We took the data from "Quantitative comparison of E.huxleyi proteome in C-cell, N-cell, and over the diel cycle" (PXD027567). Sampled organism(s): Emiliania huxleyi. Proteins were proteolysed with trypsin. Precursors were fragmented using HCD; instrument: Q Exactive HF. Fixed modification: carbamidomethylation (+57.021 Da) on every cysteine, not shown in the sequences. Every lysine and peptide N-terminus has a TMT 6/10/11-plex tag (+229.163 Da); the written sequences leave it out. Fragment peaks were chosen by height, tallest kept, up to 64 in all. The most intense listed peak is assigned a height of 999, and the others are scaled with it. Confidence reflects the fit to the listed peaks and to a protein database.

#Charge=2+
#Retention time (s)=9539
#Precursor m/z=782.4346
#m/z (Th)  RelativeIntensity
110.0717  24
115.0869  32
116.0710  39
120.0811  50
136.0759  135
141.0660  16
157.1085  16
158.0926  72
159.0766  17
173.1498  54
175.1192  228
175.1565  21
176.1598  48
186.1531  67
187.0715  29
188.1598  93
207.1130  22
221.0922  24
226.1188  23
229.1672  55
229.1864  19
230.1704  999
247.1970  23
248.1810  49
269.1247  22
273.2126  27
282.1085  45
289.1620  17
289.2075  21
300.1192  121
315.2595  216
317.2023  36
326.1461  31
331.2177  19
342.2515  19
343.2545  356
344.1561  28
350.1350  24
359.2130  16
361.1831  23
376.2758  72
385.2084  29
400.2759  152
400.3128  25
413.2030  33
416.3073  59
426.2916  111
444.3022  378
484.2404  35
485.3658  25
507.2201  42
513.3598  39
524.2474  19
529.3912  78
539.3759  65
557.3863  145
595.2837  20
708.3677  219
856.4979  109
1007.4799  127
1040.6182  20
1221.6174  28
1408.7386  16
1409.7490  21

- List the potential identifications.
  LTIPSDIAYGER (confidence 99%)

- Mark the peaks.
  230.17 [cleaved tag], 444.30 [b2], 343.25 [b1], 175.12 [y1], 708.37 [y6], 315.26 [a1], 557.39 [b3], 136.08 [Y immonium], 1007.48 [y9], 300.12 [internal PSD], 426.29 [b2-H2O], 856.50 [b6], 529.39 [a3], 158.09 [y1-NH3], 539.38 [b3-H2O], 416.31 [a2], 282.11 [internal PSD-H2O], 507.22 [y4-NH3], 484.24 [internal PSDIA], 413.20 [internal IPSD], 187.07 [internal GE], 1221.62 [y11], 344.16 [y3-NH3], 350.14 [internal YGE], 221.09 [internal YG], 361.18 [y3], 1040.62 [b8], 595.28 [y5], 524.25 [y4], 159.08 [internal GE-CO], 157.11 [y1-H2O]